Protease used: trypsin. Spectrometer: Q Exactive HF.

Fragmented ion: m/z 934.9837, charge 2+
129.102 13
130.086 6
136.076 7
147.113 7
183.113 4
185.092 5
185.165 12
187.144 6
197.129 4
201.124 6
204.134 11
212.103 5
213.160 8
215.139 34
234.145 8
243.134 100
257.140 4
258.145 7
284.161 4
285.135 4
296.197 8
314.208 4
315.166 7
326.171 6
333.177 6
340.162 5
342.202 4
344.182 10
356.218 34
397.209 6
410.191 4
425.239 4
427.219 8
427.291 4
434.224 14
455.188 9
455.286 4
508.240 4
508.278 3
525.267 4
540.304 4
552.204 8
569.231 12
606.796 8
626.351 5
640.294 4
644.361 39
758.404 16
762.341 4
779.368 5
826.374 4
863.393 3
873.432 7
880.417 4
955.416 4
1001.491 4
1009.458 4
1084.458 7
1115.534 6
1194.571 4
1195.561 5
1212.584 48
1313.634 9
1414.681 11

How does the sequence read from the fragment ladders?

The precursor at m/z 934.9837, charge 2+, has a neutral mass of 1867.953 Da.

y series, C-terminal end first, starting from the mass of water plus a proton (19.018):
y1 147.113: +128.095 = K
y2 204.134: +57.021 = G
y3 333.177: +129.043 = E
y4 434.224: +101.047 = T
y6 644.361: +210.137 = a mass that would fit L/I + P
y7 758.404: +114.043 = N
y8 873.432: +115.028 = D
y9 1001.491: +128.059 = Q
y10 1115.534: +114.043 = N
y11 1212.584: +97.050 = P
y12 1313.634: +101.050 = T
y13 1414.681: +101.047 = T
Step from the final y ion to the whole peptide (MH+): 454.28 = an unread stretch

Starting from a proton (1.007), the b series reads from the N-terminus:
b2 243.134: +242.127 = a mass that would fit E + L/I, or K + N
b3 356.218: +113.084 = L/I
b4 455.286: +99.068 = V

The steps fix <242.127>LVTTPNQDN<210.137>TEGK, where a mass stands for residues that they leave open. L stands for leucine or isoleucine, which have the same mass.

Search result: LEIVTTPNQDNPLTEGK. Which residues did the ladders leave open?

- LE: calculated 242.127, observed 242.127
- PL: calculated 210.137, observed 210.137
Its calculated mass is 1867.953 Da, and the precursor gives 1867.953.

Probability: 0.98
Assigned peaks: 129.102 -> y1-H2O+, 130.086 -> y1-NH3+, 147.113 -> y1+, 183.113 -> int. VT-H2O, 185.165 -> int. IV-CO, 201.124 -> int. VT, 204.134 -> y2+, 212.103 -> int. PN, 213.160 -> int. IV, 215.139 -> a2+, 243.134 -> b2+, 296.197 -> int. IVT-H2O, 314.208 -> int. IVT, 315.166 -> y3-H2O+, 326.171 -> int. LTE-H2O, 333.177 -> y3+, 340.162 -> int. PNQ, 342.202 -> int. EIV, 344.182 -> int. LTE, 356.218 -> b3+, 427.291 -> a4+, 434.224 -> y4+, 455.188 -> int. PNQD, 455.286 -> b4+, 569.231 -> int. PNQDN, 606.796 -> y11++, 626.351 -> y6-H2O+, 644.361 -> y6+, 758.404 -> y7+, 873.432 -> y8+, 1001.491 -> y9+, 1115.534 -> y10+, 1194.571 -> y11-H2O+, 1195.561 -> y11-NH3+, 1212.584 -> y11+, 1313.634 -> y12+, 1414.681 -> y13+